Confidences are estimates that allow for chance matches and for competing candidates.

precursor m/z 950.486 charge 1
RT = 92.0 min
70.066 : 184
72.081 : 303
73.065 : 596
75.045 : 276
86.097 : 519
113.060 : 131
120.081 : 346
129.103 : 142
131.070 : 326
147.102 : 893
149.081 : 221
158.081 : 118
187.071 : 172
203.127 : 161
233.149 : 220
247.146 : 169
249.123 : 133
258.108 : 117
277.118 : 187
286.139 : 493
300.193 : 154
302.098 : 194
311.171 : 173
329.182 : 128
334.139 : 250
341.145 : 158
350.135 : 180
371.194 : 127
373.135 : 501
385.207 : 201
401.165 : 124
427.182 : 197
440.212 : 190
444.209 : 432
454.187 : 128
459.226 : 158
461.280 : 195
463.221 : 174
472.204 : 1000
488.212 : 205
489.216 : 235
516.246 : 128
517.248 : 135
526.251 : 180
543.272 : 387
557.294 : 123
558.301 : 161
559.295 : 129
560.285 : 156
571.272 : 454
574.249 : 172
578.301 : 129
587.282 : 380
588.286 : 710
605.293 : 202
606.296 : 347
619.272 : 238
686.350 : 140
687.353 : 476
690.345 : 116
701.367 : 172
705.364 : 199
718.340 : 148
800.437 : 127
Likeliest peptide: GEDAVVFTI 0.99
Calculated mass: 949.4757 Da
Backbone bonds with an ion: 6 of 8
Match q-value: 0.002
Precursor neutral mass: 949.479 Da
Stretches of unproven order: G1-E2, T8-I9
Fragment matches: 233.149 (y2); 187.071 (b2); 302.098 (b3); 373.135 (b4); 472.204 (b5); 571.272 (b6); 718.340 (b7); 461.280 (y4-H2O); 444.209 (a5); 690.345 (a7); 286.139 (int(DAV)); 385.207 (int(DAVV)); 72.081 (imm V); 86.097 (imm L/I); 120.081 (imm F)

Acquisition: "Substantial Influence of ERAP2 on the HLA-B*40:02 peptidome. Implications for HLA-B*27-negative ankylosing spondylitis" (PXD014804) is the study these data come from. The sample was obtained from Homo sapiens. Recorded for this sample: strain: HMy2.C1R transfected with HLA-B*40:02; material: B lymphoblastoid cells; extract: HLA class I-bound peptides (W6/32 immunoaffinity, acid elution). The analysis was done without digesting the sample with a protease. The measurements used Q Exactive as the mass spectrometer and HCD for fragmentation.